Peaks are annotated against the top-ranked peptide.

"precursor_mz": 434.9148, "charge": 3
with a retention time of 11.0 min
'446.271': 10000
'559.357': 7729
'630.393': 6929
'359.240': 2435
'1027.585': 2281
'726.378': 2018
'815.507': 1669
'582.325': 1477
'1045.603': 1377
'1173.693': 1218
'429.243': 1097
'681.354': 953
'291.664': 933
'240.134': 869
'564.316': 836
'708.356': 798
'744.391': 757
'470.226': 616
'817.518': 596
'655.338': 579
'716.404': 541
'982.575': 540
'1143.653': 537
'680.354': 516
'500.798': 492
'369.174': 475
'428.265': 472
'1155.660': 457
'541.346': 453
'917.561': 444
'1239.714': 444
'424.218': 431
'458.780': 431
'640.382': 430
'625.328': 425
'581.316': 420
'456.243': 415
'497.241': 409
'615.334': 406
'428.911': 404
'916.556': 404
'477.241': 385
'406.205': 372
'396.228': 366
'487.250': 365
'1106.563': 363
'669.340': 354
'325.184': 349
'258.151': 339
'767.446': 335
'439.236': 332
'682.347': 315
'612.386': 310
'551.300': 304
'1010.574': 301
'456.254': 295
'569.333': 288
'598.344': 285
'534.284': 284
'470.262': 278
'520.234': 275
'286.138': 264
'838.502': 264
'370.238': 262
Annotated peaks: 359.24 y3 +LAR; 446.27 y4 +S; 559.36 y5 +L; 630.39 y6 +A; 815.51 y7 +K[+57.0215]; 916.56 y8 +T; 458.78 y8++; 1045.60 y9 +E; 1173.69 y10 +K; 744.39 b6; 429.24 b7++ +L; 428.27 y4-H2O; 541.35 y5-H2O; 612.39 y6-H2O; 1027.59 y9-H2O; 240.13 b2-H2O; 369.17 b3-H2O; 470.23 b4-H2O; 655.34 b5-H2O; 726.38 b6-H2O; 428.91 precursor-H2O+++; 487.25 ETK[+57.0215]A internal; 917.56 y8 13C
Likeliest peptide: EKETK[+57.0215]ALSLAR
Probability: 90%
Mods: carbamidomethylation on K5 | Formula: C55H99N17O19 | Monoisotopic mass: 1301.7303 Da | Mass error: -5.9 ppm | Share of listed intensity explained: 70% | Bond coverage: 8 of 10 | Observed mass: 1301.723 Da

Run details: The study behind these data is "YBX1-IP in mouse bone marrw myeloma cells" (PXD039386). Taxon: Mus musculus. Recorded for this sample: material: bone marrow myeloma cells; treatment: immunoprecipitation with anti-YBX1 antibody; extract: YBX1 immunoprecipitate, in-gel trypsin digest. The peptides result from digestion with trypsin. Data were collected with CID fragmentation on Q Exactive HF.